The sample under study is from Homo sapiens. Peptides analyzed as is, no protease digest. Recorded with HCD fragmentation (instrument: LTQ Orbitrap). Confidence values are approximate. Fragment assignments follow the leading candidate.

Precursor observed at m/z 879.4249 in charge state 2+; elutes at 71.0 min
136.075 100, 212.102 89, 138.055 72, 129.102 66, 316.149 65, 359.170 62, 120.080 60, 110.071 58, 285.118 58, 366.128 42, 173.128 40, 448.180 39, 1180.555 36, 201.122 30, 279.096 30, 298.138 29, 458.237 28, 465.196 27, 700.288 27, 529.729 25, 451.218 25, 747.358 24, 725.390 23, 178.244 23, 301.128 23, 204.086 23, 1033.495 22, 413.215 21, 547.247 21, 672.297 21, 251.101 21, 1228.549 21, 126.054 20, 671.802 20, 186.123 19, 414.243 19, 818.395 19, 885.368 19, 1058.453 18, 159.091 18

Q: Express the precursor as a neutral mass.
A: Using (m/z − 1.00728) × 2, the mass is 1756.835 Da.

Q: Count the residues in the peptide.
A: It has 15 residues.

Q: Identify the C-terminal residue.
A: It is glutamate (E).

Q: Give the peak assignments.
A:
- H immonium, 110.071
- F immonium, 120.080
- Y immonium, 136.075
- a2, 173.128
- b2, 201.122
- DY-CO internal, 251.101
- DY internal, 279.096
- y2, 285.118
- b3-H2O, 298.138
- YH internal, 301.128
- b3, 316.149
- SDY internal, 366.128
- y3, 448.180
- y8-H2O^2, 451.218
- SDYV internal, 465.196
- y4, 547.247
- y6, 747.358
- y7, 818.395
- y9, 1033.495
- y10, 1180.555

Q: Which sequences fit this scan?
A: ISDYVFNTASLVYHE (0.99)

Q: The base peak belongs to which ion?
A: The ion observed at m/z 136.075 is Y immonium. It represents the immonium ion of tyrosine.